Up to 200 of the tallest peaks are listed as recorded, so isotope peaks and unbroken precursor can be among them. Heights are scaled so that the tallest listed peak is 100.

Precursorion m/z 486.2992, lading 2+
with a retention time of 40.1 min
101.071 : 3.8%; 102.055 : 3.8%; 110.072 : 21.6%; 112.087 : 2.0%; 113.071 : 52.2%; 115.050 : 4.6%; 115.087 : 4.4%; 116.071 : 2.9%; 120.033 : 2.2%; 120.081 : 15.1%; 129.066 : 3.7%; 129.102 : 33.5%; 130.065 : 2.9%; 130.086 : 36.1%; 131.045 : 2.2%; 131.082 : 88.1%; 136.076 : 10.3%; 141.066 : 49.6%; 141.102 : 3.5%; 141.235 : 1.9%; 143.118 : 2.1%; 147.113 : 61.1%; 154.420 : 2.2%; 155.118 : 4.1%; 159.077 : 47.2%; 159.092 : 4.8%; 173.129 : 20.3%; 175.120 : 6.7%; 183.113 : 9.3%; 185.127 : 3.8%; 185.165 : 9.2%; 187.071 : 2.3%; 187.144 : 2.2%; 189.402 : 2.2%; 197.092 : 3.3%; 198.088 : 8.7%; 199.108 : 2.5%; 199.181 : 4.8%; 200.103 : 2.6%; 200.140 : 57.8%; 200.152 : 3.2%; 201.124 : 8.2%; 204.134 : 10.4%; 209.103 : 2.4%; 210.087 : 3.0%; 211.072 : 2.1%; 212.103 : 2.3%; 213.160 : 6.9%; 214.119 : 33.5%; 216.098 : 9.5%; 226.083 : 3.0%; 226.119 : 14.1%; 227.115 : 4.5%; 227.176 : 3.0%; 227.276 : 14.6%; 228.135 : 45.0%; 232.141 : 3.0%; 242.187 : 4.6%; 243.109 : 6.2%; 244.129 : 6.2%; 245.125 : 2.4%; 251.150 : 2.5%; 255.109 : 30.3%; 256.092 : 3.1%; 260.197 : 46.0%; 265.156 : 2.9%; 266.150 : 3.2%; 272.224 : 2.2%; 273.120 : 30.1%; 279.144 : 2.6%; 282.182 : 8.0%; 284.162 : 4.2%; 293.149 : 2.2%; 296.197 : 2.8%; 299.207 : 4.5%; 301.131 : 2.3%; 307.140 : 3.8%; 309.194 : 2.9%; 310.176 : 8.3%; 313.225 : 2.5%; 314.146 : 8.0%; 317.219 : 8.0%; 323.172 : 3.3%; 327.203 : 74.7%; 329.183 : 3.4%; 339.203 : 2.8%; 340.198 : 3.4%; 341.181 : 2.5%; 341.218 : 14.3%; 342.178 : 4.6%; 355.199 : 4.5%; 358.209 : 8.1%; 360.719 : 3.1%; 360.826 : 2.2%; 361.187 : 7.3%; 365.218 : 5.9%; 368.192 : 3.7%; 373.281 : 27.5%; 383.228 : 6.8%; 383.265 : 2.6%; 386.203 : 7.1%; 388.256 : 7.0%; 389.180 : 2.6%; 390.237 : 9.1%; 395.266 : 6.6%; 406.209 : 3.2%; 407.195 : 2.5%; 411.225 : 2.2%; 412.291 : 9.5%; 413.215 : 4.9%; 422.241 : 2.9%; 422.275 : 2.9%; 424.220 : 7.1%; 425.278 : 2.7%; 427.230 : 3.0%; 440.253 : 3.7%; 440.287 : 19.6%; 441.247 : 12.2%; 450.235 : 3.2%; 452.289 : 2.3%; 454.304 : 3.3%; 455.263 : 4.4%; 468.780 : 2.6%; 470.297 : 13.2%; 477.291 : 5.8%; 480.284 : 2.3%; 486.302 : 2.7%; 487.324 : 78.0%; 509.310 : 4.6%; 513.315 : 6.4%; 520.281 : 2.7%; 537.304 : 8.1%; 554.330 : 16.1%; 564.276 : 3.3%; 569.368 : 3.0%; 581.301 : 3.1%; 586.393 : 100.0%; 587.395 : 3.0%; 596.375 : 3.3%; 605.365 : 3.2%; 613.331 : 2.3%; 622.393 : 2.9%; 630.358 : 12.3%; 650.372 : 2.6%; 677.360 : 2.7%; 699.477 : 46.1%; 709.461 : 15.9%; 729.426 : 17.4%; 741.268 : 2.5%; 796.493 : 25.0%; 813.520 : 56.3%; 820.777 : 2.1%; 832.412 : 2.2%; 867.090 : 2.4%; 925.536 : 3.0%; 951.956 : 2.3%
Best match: GTNLVNLLK (0.99)
Elemental formula: C43H78N12O13; Monoisotopic mass: 970.5811 Da; Precursor error: +2.8 ppm; Matched intensity: 60%; Bond coverage: 6 of 8; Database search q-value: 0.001; Precursor neutral mass: 970.584 Da; Termini: one end was not made by the enzyme; Residues whose order the peaks leave open: G1-T2, V5-N6
Explained peaks: 586.393 y5; 131.082 a2; 327.203 internal NLV; 147.113 y1; 200.140 internal NL-CO; 813.520 y7; 141.066 b2-H2O; 159.077 b2; 699.477 y6; 260.197 y2; 228.135 internal NL; 130.086 y1-NH3; 129.102 y1-H2O; 214.119 internal VN; 255.109 b3-H2O; 273.120 b3; 373.281 y3; 796.493 y7-NH3; 440.287 internal LVNL; 341.218 internal NLL; 470.297 y4-NH3; 441.247 internal NLVN; 216.098 internal TN; 185.165 internal LV-CO; 198.088 internal TN-H2O; 358.209 a4; 386.203 b4; 213.160 internal LV; 477.291 prec-H2O^2; 199.181 internal LL-CO; 242.187 y2-H2O; 368.192 b4-H2O; 329.183 internal TNL; 581.301 b6-H2O; 256.092 b3-NH3; 569.368 y5-NH3; 587.395 y5 M+1; 227.176 internal LL; 486.302 prec^2; 245.125 a3

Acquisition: Protein digestion was performed with trypsin. Frag. method: HCD.